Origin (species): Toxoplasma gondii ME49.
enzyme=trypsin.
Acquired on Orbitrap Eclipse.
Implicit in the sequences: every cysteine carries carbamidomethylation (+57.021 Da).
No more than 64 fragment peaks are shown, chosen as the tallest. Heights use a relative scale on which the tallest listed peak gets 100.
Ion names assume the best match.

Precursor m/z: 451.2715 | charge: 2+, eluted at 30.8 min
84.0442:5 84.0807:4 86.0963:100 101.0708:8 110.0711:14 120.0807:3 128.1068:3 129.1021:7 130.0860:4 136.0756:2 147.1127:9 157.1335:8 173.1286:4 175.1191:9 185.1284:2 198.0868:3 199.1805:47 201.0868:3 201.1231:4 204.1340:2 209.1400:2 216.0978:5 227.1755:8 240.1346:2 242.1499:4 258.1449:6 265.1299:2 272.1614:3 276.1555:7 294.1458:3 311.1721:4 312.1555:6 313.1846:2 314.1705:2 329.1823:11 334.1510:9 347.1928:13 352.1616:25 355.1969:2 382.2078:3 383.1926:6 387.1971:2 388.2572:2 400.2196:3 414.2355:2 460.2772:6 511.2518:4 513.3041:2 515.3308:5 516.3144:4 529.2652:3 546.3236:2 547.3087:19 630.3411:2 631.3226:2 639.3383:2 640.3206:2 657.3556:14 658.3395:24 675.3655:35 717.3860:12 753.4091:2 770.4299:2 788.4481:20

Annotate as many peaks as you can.
- 147.1127: y1 +K
- 276.1555: y2 +E
- 347.1928: y3 +A
- 460.2772: y4 +L
- 547.3087: y5 +S
- 675.3655: y6 +Q
- 788.4481: y7 +L
- 227.1755: b2 +LL
- 129.1021: y1-18
- 130.0860: y1-17
- 258.1449: y2-18
- 329.1823: y3-18
- 657.3556: y6-18
- 658.3395: y6-17
- 199.1805: a2
- 157.1335: int(LA-28)
- 173.1286: int(SL-28)
- 185.1284: int(LA)
- 198.0868: int(QS-18)
- 201.0868: int(AE)
- 201.1231: int(SL)
- 216.0978: int(QS)
- 242.1499: int(LQ)
- 272.1614: int(SLA)
- 314.1705: int(LAE)
- 400.2196: int(QSLA)
- 84.0442: immonium E-18
- 84.0807: immonium K-17
- 86.0963: immonium L/I
- 101.0708: immonium Q

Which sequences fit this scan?
LLQSLAEK
Estimated confidence: secure